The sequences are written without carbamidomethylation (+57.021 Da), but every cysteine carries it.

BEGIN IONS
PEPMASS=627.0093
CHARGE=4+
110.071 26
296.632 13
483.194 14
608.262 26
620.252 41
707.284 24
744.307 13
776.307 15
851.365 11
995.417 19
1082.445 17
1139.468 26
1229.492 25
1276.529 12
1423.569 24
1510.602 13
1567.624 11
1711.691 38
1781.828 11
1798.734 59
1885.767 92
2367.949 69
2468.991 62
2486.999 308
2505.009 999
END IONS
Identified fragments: 608.262 is y6 | 851.365 is y8 +GW | 995.417 is y10 +GS | 1082.445 is y11 +S | 1139.468 is y12 +G | 1276.529 is y13 +H | 1798.734 is y18 | 1885.767 is y19 +S | 2367.949 is y25 | 483.194 is b6 | 620.252 is b7 +H | 707.284 is b8 +S | 1229.492 is b13 | 1423.569 is b15 +HG | 1510.602 is b16 +S | 1567.624 is b17 +G | 1711.691 is b19 +SG | 776.307 is b9-H2O | 2505.009 is precursor | 110.071 is immonium H
Candidate: HGSGSGHSSSYGQHGSGSGWS(fo)SSSGR
Confidence in the match: doubtful
Lower-ranked matches: HGSGSGHSSSYGQHGSGSGWSS(fo)SSGR (doubtful); HGSGSGHSSSYGQHGSGSGWSSS(fo)SGR (doubtful); HGSGSGHSSSYGQHGSGSGWSSSS(fo)GR (doubtful)
Too few site-determining ions to place the modification firmly.
Precursor neutral mass: 2504.008 Da

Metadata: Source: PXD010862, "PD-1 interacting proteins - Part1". Sample from Mus musculus. Short-term expanded CD4+ T cells were lysed in n-dodecyl-β-maltoside buffer. Affinity purification was on Strep-Tactin beads with D-biotin elution, then tryptic digestion. Analysis was on an Orbitrap Fusion Lumos using DDA HCD for the spectral library and SWATH-MS for quantification. Enzymatic digestion was performed using trypsin. Run on Orbitrap Fusion Lumos. Fragments with a clear isotope pattern were recalculated as singly charged ions.